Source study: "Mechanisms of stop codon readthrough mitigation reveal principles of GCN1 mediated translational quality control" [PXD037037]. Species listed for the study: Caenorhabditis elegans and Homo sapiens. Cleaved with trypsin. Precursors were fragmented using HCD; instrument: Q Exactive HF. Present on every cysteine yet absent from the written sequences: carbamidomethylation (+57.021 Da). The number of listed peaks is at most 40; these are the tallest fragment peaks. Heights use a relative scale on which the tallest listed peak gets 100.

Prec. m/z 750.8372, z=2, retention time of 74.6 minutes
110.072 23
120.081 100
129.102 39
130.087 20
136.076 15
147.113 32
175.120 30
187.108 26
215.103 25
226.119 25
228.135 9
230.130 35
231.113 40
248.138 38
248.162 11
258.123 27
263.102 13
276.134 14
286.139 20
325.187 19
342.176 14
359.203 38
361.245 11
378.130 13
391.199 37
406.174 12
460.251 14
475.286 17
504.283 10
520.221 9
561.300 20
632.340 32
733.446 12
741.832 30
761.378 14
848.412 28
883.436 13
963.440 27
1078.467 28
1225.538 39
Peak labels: y1 +R at 175.120, y3 +PS at 359.203, y4 +T at 460.251, y5 +T at 561.300, y6 +A at 632.340, y7 +E at 761.378, y8 +S at 848.412, y9 +D at 963.440, y10 +D at 1078.467, y11 +F at 1225.538, b2 +QF at 276.134, y3-17 at 342.176, b2-18 at 258.123, b3-17 at 406.174, b4-18 at 520.221, a2 at 248.138, prec-18(2+) at 741.832, int(FD) at 263.102, int(TPS) at 286.139, int(FDD) at 378.130, immonium F at 120.081
Leading candidate: QFFDDSEATTPSR
Estimated probability: 0.99
Modified residues: none
Molecular formula: C64H93N17O25
Calculated monoisotopic mass: 1499.6529 Da
Mass error: +4.7 ppm
Share of listed intensity explained: 57%
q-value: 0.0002
From protein: Mid2 domain-containing protein (CELE_D2024.5, H2KYI0)
Organism: Caenorhabditis elegans
Precursor neutral mass: 1499.660 Da
Residues the ladder does not order: Q1-F2, P11-S12